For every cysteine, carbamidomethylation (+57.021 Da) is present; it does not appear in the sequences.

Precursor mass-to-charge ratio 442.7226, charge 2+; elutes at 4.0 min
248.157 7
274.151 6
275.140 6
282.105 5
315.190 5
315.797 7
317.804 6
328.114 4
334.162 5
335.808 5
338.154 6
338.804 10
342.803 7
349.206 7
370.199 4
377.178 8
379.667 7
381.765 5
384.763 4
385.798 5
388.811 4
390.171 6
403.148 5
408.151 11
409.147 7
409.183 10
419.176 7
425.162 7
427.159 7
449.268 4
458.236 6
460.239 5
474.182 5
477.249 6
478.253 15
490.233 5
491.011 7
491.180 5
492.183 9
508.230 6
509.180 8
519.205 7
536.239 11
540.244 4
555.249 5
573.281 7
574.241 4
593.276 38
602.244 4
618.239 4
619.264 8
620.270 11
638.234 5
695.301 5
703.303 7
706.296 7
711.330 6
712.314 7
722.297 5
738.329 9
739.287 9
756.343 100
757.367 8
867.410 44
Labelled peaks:
248.157,y2 +TK
349.206,y3 +T
478.253,y4 +E
593.276,y5 +D
756.343,y6 +Y
536.239,b4
738.329,b6 +TT
460.239,y4-H2O
274.151,b2-H2O
275.140,b2-NH3
390.171,b3-NH3
519.205,b4-NH3
619.264,b5-H2O
Suggested sequence: KYDETTK (high)
Chemical formula: C38H61N9O15 | Monoisotopic mass: 883.4287 Da | Explained intensity: 39% | Bond coverage: 6 of 6 | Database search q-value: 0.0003 | Protein match: Membrane protein insertase YidC (yidC, B8H1E8) | Position in protein: 104-110 | Order not fixed by the main ion series: none

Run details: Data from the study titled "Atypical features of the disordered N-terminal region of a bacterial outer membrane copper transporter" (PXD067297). Organism(s): Caulobacter vibrioides NA1000. The sample: strain: NA1000; medium: PYE. Protein digestion was performed with trypsin. Source instrument: timsTOF Pro.